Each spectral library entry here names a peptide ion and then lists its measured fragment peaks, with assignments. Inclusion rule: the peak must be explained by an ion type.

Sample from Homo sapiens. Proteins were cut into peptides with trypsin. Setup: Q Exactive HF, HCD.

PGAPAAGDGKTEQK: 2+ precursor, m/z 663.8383
101.072 69 immonium Q
102.056 91 immonium E
129.102 512 y1-H2O
130.086 63 y1-NH3
141.102 106 AP-CO internal
147.113 221 y1
155.081 460 b2
169.098 187 AP internal
198.125 125 a3
226.119 727 b3
231.097 90 TE internal
240.135 140 APA internal
257.161 48 y2-H2O
258.146 115 y2-NH3
275.172 112 y2
297.157 59 GAPA internal
323.174 109 b4
366.213 46 a5
394.210 121 b5
412.182 66 PAAGD internal
437.254 62 a6
465.247 159 b6
467.237 73 y9²⁺
502.754 60 y10²⁺
505.264 59 y4
542.275 86 y11-H2O²⁺
542.769 53 y11-NH3²⁺
551.281 999 y11²⁺
586.800 188 y12²⁺
615.321 119 y13²⁺
637.293 92 b8
654.823 132 p-H2O²⁺
655.333 137 p-NH3²⁺
690.377 266 y6
805.404 87 y7
822.413 46 b10
844.413 51 y8-H2O
862.425 359 y8
915.451 42 y9-H2O
933.463 314 y9
1004.503 223 y10
1052.510 83 b12
1083.550 66 y11-H2O
1101.554 728 y11
1229.623 96 y13
Chance of being right: 99%

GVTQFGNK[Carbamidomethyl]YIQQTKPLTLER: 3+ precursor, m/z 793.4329
175.119 420 y1
240.135 109 b3-H2O
258.145 128 b3
728.431 999 y6
741.405 272 y18³⁺
745.425 79 y12²⁺
837.982 70 y13²⁺
856.526 174 y7
914.998 84 y15-NH3²⁺
923.514 344 y15²⁺
957.577 208 y8
997.051 482 y16²⁺
1085.634 168 y9
1111.602 108 y18²⁺
1213.702 184 y10
Chance of being right: 90%

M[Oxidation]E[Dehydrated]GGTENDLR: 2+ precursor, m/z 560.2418
86.097 86 immonium L/I
158.092 33 y1-NH3
175.119 181 y1
231.081 76 a2
259.076 57 b2
271.178 38 y2-NH3
288.203 999 y2
374.192 20 y6²⁺
403.233 20 y3
474.167 16 b5
517.270 70 y4
551.242 19 p-H2O²⁺
551.733 54 p-NH3²⁺
603.213 66 b6
628.305 20 y5-H2O
646.320 81 y5
717.251 21 b7
747.359 45 y6
804.389 64 y7
832.277 785 b8
843.391 38 y8-H2O
861.407 303 y8
Chance of being right: 90%